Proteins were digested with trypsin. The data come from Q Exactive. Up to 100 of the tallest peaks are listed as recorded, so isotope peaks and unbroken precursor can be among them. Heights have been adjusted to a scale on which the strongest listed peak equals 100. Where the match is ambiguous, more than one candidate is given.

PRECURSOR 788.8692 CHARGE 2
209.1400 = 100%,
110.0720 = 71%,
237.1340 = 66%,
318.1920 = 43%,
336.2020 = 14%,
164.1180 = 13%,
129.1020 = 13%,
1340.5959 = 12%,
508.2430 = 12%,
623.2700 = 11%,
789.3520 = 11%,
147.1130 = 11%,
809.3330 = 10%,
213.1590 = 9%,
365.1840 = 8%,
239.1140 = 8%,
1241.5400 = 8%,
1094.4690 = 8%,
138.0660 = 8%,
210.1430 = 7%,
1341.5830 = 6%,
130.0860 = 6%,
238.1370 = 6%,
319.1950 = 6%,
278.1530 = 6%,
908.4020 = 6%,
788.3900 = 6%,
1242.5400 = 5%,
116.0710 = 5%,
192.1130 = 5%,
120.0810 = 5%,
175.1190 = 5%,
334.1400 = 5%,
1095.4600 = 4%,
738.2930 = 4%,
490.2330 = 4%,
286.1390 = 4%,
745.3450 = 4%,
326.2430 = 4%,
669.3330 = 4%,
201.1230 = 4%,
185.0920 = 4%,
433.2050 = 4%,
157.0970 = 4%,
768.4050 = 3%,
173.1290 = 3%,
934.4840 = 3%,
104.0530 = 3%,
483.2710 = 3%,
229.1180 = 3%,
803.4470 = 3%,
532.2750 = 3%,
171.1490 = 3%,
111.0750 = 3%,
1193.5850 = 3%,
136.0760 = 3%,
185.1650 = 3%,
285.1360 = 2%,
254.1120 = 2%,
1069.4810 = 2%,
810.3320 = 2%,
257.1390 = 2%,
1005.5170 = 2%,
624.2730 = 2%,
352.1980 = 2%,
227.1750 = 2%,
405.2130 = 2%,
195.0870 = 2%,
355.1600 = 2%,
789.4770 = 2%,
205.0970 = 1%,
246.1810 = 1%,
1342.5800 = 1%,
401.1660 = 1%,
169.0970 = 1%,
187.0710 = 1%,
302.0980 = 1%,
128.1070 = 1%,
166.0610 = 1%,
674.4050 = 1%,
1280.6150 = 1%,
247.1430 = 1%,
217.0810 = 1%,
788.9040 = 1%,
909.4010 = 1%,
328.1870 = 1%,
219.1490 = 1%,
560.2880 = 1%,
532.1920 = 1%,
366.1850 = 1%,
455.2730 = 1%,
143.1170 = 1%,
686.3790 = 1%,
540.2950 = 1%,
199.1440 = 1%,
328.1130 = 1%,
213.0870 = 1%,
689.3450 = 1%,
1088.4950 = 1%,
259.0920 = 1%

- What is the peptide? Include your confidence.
  * HVVFGEVADDE(+14.02)SMK | 0.90

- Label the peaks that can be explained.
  [(104.0530, "imm M"), (110.0720, "imm H"), (111.0750, "imm H iso1"), (120.0810, "imm F"), (129.1020, "y1-H2O"), (130.0860, "y1-NH3"), (147.1130, "y1"), (171.1490, "internal-VV-CO"), (187.0710, "internal-GE"), (199.1440, "internal-VV"), (201.1230, "internal-EV-CO"), (205.0970, "internal-FG"), (209.1400, "a2"), (210.1430, "a2 iso1"), (219.1490, "internal-VF-CO"), (229.1180, "internal-EV"), (237.1340, "b2"), (238.1370, "b2 iso1"), (247.1430, "internal-VF"), (259.0920, "internal-DE(+14.02)"), (278.1530, "y2"), (286.1390, "internal-GEV"), (302.0980, "internal-ADD"), (318.1920, "b3-H2O"), (319.1950, "b3-H2O iso1"), (334.1400, "internal-FGE"), (336.2020, "b3"), (365.1840, "y3"), (366.1850, "y3 iso1"), (401.1660, "internal-VADD"), (433.2050, "internal-VFGE"), (455.2730, "a4"), (483.2710, "b4"), (490.2330, "y4-H2O"), (508.2430, "y4"), (540.2950, "b5"), (623.2700, "y5"), (624.2730, "y5 iso1"), (669.3330, "b6"), (738.2930, "y6"), (768.4050, "b7"), (809.3330, "y7"), (810.3320, "y7 iso1"), (908.4020, "y8"), (909.4010, "y8 iso1"), (1069.4810, "b10"), (1094.4690, "y10"), (1241.5400, "y11"), (1242.5400, "y11 iso1"), (1340.5959, "y12")]

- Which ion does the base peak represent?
  The annotation at m/z 209.1400 is a2, which stands for the first 2 residues (HV), charge 1+, minus CO.

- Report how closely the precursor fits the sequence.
  The error is 0.0 ppm relative to the theoretical m/z of 788.8692.

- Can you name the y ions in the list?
  y1, y2, y3, y4, y5, y6, y7, y8, y10, y11 and y12.

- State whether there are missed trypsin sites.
  Missed cleavages: none.